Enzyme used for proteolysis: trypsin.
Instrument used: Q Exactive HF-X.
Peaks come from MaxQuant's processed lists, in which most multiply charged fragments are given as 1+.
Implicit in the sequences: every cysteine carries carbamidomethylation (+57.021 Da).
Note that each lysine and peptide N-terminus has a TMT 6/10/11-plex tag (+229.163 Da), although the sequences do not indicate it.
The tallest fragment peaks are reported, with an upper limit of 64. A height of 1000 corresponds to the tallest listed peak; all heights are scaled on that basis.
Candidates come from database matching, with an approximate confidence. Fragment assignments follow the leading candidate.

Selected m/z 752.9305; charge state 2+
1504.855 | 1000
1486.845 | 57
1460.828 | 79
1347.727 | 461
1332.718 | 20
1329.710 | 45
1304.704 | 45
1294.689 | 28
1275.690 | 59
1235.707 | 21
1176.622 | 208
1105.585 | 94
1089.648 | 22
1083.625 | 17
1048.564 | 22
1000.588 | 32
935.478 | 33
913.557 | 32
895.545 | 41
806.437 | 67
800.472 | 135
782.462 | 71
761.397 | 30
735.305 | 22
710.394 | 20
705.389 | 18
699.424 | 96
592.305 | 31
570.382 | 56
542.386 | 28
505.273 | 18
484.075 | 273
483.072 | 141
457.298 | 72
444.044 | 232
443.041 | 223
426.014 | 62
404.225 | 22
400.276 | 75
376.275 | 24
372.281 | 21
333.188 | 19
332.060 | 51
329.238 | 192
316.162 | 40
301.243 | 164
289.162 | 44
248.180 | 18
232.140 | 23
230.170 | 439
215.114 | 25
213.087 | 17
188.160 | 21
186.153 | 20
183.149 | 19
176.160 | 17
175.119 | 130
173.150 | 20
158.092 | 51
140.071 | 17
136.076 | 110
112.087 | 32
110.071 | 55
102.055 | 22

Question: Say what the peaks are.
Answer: 175.119 y1 +R; 232.140 y2 +G; 333.188 y3 +T; 404.225 y4 +A; 505.273 y5 +T; 592.305 y6 +S; 705.389 y7 +I; 806.437 y8 +T; 935.478 y9 +E; 1048.564 y10 +L; 1105.585 y11 +G; 1176.622 y12 +A; 329.238 b1 +V; 400.276 b2 +A; 457.298 b3 +G; 570.382 b4 +L; 699.424 b5 +E; 800.472 b6 +T; 913.557 b7 +I; 1000.588 b8 +S; 158.092 y1-NH3; 215.114 y2-NH3; 316.162 y3-NH3; 782.462 b6-H2O; 895.545 b7-H2O; 1083.625 b9-H2O; 301.243 a1; 372.281 a2; 542.386 a4; 1504.855 p; 102.055 imm. E; 112.087 imm. R-NH3; 230.170 cleaved tag

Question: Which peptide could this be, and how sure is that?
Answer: VAGLETISTATGR
Certainty: secure
Other possibilities: none

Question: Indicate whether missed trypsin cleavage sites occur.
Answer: No missed cleavages.